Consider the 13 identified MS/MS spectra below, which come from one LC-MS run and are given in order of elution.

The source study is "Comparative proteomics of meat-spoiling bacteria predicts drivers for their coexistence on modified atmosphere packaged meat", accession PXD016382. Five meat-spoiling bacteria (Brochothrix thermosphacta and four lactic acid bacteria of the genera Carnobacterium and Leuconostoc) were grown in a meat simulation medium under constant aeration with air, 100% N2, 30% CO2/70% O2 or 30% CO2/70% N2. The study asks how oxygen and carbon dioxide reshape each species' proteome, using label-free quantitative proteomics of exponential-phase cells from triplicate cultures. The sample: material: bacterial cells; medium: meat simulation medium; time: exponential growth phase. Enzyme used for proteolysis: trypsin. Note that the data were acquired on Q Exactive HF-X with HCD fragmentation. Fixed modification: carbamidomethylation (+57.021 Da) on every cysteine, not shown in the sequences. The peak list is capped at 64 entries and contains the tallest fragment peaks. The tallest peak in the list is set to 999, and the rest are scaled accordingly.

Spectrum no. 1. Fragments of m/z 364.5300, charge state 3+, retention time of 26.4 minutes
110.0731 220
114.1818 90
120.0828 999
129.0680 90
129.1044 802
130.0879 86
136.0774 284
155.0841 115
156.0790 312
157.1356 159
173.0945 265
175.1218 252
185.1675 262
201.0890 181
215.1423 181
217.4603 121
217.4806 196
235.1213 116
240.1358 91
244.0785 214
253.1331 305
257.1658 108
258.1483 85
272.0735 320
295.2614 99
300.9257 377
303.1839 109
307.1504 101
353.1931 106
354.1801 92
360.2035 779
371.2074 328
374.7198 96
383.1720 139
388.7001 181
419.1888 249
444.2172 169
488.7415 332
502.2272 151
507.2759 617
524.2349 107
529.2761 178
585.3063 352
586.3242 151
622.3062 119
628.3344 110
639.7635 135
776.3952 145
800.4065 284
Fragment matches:
175.1218,y1
303.1839,y2
360.2035,y3
507.2759,y4
622.3062,y5
257.1658,b2
371.2074,b3
585.3063,b5
240.1358,b2-NH3
353.1931,b3-H2O
354.1801,b3-NH3
120.0828,immonium F
Proposed peptide: KQNVDFGQR (prob. 99%)
Organism: Brochothrix thermosphacta
Order not fixed by the main ion series: K1-Q2

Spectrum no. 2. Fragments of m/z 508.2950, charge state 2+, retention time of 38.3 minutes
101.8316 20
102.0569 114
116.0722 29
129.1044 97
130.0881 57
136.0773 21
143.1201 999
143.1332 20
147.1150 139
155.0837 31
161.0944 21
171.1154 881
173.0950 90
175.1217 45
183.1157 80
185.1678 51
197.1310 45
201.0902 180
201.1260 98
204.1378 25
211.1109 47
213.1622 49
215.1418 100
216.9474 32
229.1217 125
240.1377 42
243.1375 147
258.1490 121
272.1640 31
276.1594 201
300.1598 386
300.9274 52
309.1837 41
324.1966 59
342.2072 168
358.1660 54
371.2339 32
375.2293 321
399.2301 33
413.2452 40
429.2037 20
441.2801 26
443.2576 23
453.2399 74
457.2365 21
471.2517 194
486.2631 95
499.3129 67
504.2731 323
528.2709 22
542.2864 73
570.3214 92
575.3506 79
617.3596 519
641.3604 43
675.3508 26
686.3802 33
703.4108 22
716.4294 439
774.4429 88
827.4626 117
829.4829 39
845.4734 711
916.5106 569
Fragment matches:
147.1150,y1
276.1594,y2
375.2293,y3
504.2731,y4
617.3596,y5
309.1837,y5^2
716.4294,y6
845.4734,y7
916.5106,y8
171.1154,b2
300.1598,b3
399.2301,b4
641.3604,b6
129.1044,y1-H2O
130.0881,y1-NH3
258.1490,y2-H2O
486.2631,y4-H2O
827.4626,y7-H2O
143.1201,a2
272.1640,a3
371.2339,a4
173.0950,int. AE-CO
185.1678,int. VI-CO
201.0902,int. AE
201.1260,int. EV-CO
211.1109,int. EV-H2O
213.1622,int. VI
215.1418,int. IE-CO
229.1217,int. EV
243.1375,int. IE
324.1966,int. EVI-H2O
342.2072,int. EVI
358.1660,int. EVE
413.2452,int. AEVI
441.2801,int. VIEV
471.2517,int. EVIE
102.0569,immonium E
Proposed peptide: VAEVIEVEK (prob. 99%)
Organism: Brochothrix thermosphacta
Order not fixed by the main ion series: none

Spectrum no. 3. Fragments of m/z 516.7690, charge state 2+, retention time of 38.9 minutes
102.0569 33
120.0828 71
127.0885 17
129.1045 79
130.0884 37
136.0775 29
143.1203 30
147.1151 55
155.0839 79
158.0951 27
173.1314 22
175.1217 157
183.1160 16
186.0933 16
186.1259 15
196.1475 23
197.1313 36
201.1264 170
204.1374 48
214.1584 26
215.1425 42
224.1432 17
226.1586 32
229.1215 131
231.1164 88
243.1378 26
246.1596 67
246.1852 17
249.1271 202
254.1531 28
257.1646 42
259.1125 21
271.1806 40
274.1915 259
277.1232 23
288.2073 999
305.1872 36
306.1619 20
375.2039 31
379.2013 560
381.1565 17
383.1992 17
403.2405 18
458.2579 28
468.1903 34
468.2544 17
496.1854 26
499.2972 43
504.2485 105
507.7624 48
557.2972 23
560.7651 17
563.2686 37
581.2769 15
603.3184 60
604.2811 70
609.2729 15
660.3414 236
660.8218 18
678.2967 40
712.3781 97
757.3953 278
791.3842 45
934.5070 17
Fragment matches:
175.1217,y1
306.1619,y2
563.2686,y4
678.2967,y5
791.3842,y6
158.0951,y1-NH3
224.1432,b2-H2O
214.1584,a2
507.7624,p-H2O^2
102.0569,immonium E
Proposed peptide: QLLDQEMR (prob. 90%)
Organism: Brochothrix thermosphacta
Order not fixed by the main ion series: Q1-L2, Q5-E6

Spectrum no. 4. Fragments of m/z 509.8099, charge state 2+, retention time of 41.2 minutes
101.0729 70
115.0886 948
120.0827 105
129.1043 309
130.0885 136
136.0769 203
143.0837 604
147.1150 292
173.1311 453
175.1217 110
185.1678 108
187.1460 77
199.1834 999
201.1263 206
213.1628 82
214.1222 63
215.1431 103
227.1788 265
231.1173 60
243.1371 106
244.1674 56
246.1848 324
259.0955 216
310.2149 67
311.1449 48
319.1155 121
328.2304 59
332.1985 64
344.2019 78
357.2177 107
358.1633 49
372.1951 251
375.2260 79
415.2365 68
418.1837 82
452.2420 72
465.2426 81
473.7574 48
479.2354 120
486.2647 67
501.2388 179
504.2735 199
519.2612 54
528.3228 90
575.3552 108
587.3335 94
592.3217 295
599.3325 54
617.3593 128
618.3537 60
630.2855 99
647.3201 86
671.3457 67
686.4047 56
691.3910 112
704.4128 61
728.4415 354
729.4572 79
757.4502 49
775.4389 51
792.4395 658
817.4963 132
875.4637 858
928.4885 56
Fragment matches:
147.1150,y1
332.1985,y3
479.2354,y4
592.3217,y5
691.3910,y6
792.4395,y7
227.1788,b2
328.2304,b3
129.1043,y1-H2O
130.0885,y1-NH3
201.1263,y2-NH3
415.2365,y4-CH4SO
528.3228,y5-CH4SO
728.4415,y7-CH4SO
310.2149,b3-H2O
199.1834,a2
Proposed peptide: LITVIM[Oxidation]NAK (prob. 99%)
Order not fixed by the main ion series: N7-A8

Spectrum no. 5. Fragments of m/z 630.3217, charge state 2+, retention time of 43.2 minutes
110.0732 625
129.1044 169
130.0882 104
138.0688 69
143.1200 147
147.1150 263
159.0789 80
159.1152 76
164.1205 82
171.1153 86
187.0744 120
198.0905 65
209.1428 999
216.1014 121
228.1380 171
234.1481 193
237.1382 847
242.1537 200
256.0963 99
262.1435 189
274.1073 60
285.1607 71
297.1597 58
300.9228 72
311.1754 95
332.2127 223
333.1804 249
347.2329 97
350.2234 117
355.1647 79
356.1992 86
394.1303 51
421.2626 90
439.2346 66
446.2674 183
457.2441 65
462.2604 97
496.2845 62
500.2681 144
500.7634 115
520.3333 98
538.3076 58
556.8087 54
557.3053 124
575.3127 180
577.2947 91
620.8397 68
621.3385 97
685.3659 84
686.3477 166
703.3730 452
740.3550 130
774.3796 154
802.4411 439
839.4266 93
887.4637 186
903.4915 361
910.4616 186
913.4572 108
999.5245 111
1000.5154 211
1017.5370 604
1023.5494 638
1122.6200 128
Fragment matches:
147.1150,y1
496.2845,y4
774.3796,y6
887.4637,y7
187.0744,b2
274.1073,b3
129.1044,y1-H2O
130.0882,y1-NH3
256.0963,b3-H2O
355.1647,b4-H2O
159.0789,a2
Proposed peptide: GESVIYDSYVK (prob. 90%)
Order not fixed by the main ion series: G1-E2, Y6-D7, S8-V10
Another precursor seems to contribute: HVLAVYDDLSK (2+, m/z 630.35): y2 234.1481, b2 237.1382, y3 347.2329, b3 350.2234, b4 421.2626, y4 462.2604, b5 520.3333, y5 577.2947, y6 740.3550, y7 839.4266, y8 910.4616, b8 913.4572, y9 1023.5494, y10 1122.6200

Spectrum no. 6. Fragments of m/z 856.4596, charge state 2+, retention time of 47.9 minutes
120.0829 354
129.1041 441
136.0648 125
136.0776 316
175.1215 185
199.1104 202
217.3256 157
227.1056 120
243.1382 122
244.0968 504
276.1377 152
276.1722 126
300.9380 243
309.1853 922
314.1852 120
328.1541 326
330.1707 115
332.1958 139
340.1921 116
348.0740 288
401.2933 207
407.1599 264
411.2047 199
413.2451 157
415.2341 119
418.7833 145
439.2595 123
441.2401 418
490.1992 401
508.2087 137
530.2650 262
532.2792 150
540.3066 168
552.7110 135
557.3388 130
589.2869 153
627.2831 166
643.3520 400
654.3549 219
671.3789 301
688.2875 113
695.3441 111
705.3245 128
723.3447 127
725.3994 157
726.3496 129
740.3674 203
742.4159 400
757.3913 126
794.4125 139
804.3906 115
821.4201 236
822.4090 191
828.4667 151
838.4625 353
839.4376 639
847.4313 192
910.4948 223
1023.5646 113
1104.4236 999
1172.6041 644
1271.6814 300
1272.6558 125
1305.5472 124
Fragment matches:
332.1958,y3
532.2792,y5
1172.6041,y11
1271.6814,y12
199.1104,b2
328.1541,b3
441.2401,b4
540.3066,b5
129.1041,y1-H2O
314.1852,y3-H2O
413.2451,a4
Proposed peptide: TPELVDGINQLAEGQK (prob. 90%)
Order not fixed by the main ion series: T1-P2, D6-L11, A12-E13, G14-K16

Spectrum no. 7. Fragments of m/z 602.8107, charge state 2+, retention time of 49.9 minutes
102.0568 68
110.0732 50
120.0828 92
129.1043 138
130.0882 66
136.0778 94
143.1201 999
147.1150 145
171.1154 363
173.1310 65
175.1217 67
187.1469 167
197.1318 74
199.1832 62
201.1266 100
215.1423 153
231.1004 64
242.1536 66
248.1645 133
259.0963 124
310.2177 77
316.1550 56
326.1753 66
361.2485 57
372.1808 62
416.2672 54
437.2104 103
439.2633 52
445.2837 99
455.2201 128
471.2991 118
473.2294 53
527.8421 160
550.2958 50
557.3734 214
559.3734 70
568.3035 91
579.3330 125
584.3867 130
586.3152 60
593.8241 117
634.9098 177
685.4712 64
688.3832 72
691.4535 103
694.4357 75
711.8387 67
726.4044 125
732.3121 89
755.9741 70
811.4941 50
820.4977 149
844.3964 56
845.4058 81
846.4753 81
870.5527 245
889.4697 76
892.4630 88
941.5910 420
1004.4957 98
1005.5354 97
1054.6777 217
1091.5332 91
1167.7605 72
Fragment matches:
175.1217,y1
416.2672,y4
579.3330,y5
726.4044,y6
889.4697,y7
1004.4957,y8
1091.5332,y9
201.1266,b2
316.1550,b3
173.1310,a2
120.0828,immonium F
136.0778,immonium Y
Proposed peptide: LSDYFYAVAR (prob. 90%)
Organism: Brochothrix thermosphacta
Order not fixed by the main ion series: A7-A9

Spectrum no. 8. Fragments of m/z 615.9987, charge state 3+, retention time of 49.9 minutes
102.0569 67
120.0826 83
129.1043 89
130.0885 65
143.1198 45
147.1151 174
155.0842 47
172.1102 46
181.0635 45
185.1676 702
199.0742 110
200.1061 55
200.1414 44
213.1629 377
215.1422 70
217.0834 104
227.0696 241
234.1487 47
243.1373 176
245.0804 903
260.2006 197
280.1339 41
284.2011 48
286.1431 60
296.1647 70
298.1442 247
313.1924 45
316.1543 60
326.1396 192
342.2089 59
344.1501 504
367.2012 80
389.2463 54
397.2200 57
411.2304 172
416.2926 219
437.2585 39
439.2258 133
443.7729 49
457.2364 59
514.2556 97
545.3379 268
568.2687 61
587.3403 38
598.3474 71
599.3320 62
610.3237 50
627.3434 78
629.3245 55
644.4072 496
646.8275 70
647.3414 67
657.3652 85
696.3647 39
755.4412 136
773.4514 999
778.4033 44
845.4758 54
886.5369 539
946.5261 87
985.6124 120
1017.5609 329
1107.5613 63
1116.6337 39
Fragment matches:
147.1151,y1
234.1487,y2
778.4033,y6
1107.5613,y9
646.8275,y11^2
696.3647,y12^2
200.1061,b2
313.1924,b3
129.1043,y1-H2O
130.0885,y1-NH3
296.1647,b3-NH3
367.2012,b4-NH3
437.2585,b5-H2O
172.1102,a2
610.3237,p-NH3^3
102.0569,immonium E
Proposed peptide: QAIAAVGQSELMHIYSK (prob. 90%)
Organism: Brochothrix thermosphacta
Order not fixed by the main ion series: Q1-A2, G7-Q8, S9-L11, M12-Y15

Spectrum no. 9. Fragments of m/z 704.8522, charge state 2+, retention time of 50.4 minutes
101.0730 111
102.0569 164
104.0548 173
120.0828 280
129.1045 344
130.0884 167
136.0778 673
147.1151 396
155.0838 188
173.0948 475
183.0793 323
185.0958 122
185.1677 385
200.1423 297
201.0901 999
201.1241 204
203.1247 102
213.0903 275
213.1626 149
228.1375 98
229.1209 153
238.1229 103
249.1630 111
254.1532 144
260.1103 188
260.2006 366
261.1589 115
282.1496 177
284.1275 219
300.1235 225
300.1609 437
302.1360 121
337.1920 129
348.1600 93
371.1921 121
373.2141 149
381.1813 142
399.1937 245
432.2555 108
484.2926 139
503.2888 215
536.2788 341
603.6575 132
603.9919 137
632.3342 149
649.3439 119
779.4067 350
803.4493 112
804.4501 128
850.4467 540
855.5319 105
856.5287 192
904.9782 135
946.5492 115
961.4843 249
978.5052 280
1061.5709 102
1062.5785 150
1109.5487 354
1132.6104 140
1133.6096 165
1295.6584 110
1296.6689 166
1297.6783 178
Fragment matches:
147.1151,y1
260.2006,y2
432.2555,y4
503.2888,y5
632.3342,y6
779.4067,y7
850.4467,y8
978.5052,y9
1109.5487,y10
201.0901,b2
300.1609,b3
129.1045,y1-H2O
130.0884,y1-NH3
961.4843,y9-NH3
183.0793,b2-H2O
282.1496,b3-H2O
102.0569,a1
173.0948,a2
229.1209,int. DI
260.1103,int. MQ
348.1600,int. AFE
101.0730,immonium Q
104.0548,immonium M
120.0828,immonium F
Proposed peptide: EAVMQAFEAGDIK (prob. 99%)
Order not fixed by the main ion series: E1-A2, G10-D11

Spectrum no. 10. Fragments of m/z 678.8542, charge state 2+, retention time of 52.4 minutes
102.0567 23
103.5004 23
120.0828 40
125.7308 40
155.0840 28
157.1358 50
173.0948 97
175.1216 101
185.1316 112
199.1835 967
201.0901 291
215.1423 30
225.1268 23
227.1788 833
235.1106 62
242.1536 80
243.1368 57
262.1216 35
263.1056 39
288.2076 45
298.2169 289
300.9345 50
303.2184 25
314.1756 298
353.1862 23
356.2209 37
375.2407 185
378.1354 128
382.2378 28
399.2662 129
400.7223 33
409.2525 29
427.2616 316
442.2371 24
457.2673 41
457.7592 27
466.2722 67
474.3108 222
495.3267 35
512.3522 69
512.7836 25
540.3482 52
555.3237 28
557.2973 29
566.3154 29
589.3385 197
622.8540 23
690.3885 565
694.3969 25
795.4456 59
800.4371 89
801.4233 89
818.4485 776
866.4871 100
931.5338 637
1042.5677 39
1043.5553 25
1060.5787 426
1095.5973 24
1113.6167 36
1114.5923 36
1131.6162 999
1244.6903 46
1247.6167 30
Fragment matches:
303.2184,y2
694.3969,y5
795.4456,y6
866.4871,y7
263.1056,b2
378.1354,b3
235.1106,a2
120.0828,immonium F
Proposed peptide: DFDIATYIDRK (prob. 90%)
Organism: Brochothrix thermosphacta
Order not fixed by the main ion series: D1-F2, Y7-D9, R10-K11

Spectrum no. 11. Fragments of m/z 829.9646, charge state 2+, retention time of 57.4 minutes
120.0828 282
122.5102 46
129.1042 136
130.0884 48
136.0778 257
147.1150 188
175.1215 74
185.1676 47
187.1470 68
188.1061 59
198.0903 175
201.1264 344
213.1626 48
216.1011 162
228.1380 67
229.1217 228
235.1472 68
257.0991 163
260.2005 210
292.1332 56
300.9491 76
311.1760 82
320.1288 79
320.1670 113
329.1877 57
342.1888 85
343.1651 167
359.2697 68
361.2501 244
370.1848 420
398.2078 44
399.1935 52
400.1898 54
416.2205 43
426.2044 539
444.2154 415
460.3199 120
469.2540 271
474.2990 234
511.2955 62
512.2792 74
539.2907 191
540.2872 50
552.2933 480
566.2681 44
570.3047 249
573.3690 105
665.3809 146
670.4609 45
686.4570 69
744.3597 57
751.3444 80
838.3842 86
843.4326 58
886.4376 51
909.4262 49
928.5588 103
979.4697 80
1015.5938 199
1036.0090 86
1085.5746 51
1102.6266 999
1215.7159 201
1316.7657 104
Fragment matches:
147.1150,y1
260.2005,y2
359.2697,y3
474.2990,y4
573.3690,y5
686.4570,y6
928.5588,y8
1015.5938,y9
1102.6266,y10
1215.7159,y11
1316.7657,y12
229.1217,b2
343.1651,b3
444.2154,b4
129.1042,y1-H2O
130.0884,y1-NH3
426.2044,b4-H2O
539.2907,b5-H2O
201.1264,a2
416.2205,a4
185.1676,int. LV-CO
188.1061,int. NT-CO
198.0903,int. NT-H2O
213.1626,int. LV
216.1011,int. NT
228.1380,int. LN
311.1760,int. LNT-H2O
329.1877,int. LNT
Proposed peptide: DLNTISSNQLVDVLK (prob. 99%)
Organism: Brochothrix thermosphacta
Order not fixed by the main ion series: D1-L2, N8-Q9

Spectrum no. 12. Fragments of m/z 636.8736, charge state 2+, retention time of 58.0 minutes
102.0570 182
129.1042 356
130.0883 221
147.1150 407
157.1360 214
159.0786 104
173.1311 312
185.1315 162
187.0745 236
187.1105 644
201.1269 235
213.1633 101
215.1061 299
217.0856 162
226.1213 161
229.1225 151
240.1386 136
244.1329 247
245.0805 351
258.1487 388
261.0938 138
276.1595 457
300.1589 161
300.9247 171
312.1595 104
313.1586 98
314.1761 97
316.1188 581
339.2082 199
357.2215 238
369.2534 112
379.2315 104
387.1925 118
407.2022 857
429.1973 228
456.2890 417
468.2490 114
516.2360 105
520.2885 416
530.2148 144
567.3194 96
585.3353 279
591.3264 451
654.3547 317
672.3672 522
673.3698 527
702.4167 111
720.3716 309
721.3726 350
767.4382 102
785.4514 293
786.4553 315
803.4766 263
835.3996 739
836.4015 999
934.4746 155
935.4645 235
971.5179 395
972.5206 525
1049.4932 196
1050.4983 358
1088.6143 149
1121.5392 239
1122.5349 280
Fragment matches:
803.4766,y7
1088.6143,y10
185.1315,b2
300.1589,b3
786.4553,y7-NH3
157.1360,a2
102.0570,immonium E
Proposed peptide: LADGLTALLTER (prob. 90%)
Order not fixed by the main ion series: L1-A2, G4-L5, T6-R12
Another precursor seems to contribute: DKLVESIADVDEAIMEK (3+, m/z 635.67): y1 147.1150, b2 244.1329, y2 276.1595, b3 357.2215, y3 407.2022, b4 456.2890, y4 520.2885, b5 585.3353, y5 591.3264, b6 672.3672, y6 720.3716, b7 785.4514, y7 835.3996, y8 934.4746, b9 971.5179, y9 1049.4932

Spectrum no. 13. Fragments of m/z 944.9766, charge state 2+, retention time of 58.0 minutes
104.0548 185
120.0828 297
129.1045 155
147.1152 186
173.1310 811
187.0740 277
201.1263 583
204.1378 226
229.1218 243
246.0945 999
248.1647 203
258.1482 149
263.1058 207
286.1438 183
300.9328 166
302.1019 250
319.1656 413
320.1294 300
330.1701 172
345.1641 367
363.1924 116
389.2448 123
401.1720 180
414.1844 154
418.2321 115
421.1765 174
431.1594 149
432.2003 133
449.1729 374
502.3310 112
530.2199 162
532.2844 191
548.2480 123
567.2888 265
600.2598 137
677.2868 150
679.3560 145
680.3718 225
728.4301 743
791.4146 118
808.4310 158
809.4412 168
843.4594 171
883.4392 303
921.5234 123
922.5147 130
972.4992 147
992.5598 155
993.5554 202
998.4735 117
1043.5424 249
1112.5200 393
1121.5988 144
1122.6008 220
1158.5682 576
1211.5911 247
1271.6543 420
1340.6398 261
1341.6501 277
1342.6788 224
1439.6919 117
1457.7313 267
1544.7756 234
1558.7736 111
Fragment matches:
147.1152,y1
389.2448,y3
502.3310,y4
728.4301,y6
843.4594,y7
972.4992,y8
1043.5424,y9
1158.5682,y10
1271.6543,y11
1457.7313,y12
1544.7756,y13
246.0945,b2
345.1641,b3
432.2003,b4
129.1045,y1-H2O
258.1482,y2-H2O
414.1844,b4-H2O
104.0548,immonium M
Proposed peptide: MNVSWLDAEDPELLEK (prob. 90%)
Organism: Brochothrix thermosphacta
Order not fixed by the main ion series: M1-N2, P11-E12, L14-E15